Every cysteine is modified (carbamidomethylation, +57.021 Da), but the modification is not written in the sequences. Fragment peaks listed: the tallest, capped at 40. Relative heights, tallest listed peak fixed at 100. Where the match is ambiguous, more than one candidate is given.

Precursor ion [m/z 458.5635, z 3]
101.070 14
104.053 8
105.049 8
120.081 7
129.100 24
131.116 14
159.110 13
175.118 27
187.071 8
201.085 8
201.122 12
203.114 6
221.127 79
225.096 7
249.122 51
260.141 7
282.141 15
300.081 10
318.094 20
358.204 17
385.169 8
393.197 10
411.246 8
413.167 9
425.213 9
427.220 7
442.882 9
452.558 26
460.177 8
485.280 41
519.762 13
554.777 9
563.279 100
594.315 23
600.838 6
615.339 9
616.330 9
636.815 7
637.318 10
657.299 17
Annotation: 101.070 = imm(Q), 120.081 = imm(F), 175.118 = y1, 221.127 = a2, 249.122 = b2, 411.246 = y3, 427.220 = y7++, 452.558 = p-H2O+++, 519.762 = y9++, 554.777 = y10-NH3++, 563.279 = y10++, 615.339 = y5, 636.815 = y11++, 637.318 = y11++ 13C
Ranking:
  TFSGQTHGFVHR (confidence 99%)
PTMs: none
Formula: C61H88N20O17
Matched intensity: 53%
Backbone bonds with an ion: 7 of 11
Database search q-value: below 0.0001
Organism: Homo sapiens
Precursor neutral mass: 1372.669 Da

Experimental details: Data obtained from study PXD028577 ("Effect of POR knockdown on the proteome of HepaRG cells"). This one is from Homo sapiens. Proteomic effects of CRISPR/Cas9-mediated POR knockdown in the human hepatic cell line HepaRG were studied. Two independent POR knockdown lines were compared with a vector control line using label-free LC-MS/MS, with three biological replicates each. The sample: strain: HepaRG; material: differentiated HepaRG cells. Digestion was done with trypsin. Spectra from 6550 iFunnel Q-TOF LC/MS.